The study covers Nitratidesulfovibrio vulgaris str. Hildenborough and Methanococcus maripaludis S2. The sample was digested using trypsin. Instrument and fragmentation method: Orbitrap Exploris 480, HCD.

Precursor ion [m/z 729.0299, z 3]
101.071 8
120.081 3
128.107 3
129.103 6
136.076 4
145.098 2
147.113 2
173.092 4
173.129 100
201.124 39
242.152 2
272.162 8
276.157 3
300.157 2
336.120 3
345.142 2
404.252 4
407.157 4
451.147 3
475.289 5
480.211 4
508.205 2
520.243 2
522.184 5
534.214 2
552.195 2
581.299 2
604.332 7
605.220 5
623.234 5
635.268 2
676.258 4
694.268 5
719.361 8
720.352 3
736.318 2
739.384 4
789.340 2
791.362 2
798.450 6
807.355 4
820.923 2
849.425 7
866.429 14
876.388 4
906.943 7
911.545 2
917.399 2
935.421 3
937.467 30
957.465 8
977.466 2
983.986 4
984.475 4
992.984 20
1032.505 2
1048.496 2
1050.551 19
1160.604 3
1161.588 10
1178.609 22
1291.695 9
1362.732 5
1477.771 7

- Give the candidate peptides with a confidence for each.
  TVATDGYDAIQIAFDEAKEK
P(correct): 99%
Other candidates: n/a

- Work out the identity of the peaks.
  - 173.129: a(2)
- 201.124: b(2)
- 937.467: y(8)
- 1178.609: y(10)
- 992.984: y(18)++
- 1050.551: y(9)
- 866.429: y(7)
- 1161.588: y(10)-NH3
- 1291.695: y(11)
- 101.071: Imm-Q
- 957.465: y(17)++
- 719.361: y(6)
- 272.162: b(3)
- 906.943: y(16)++
- 849.425: y(15)++
- 604.332: y(5)
- 1477.771: y(13)
- 129.103: y(1)-H2O
- 1362.732: y(12)
- 475.289: y(4)
- 407.157: internal GYDA
- 984.475: y(18)-NH3++
- 739.384: y(13)++
- 983.986: y(18)-H2O++
- 136.076: Imm-Y
- 173.092: internal AT
- 404.252: y(3)
- 336.120: internal DGY
- 1160.604: y(10)-H2O
- 120.081: Imm-F
- 451.147: internal DGYD
- 276.157: y(2)
- 345.142: internal ATDG
- 145.098: internal AT-CO
- 581.299: y(10)-NH3++
- 820.923: y(14)++
- 300.157: internal DAI
- 147.113: y(1)
- 242.152: internal IQ

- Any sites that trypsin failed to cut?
  Cleavage was missed after K18, for a total of 1.

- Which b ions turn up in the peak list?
  b2 and b3.

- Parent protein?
  Large ribosomal subunit protein uL3 (rplC, Q72CI0, Nitratidesulfovibrio vulgaris), residues 42 to 61.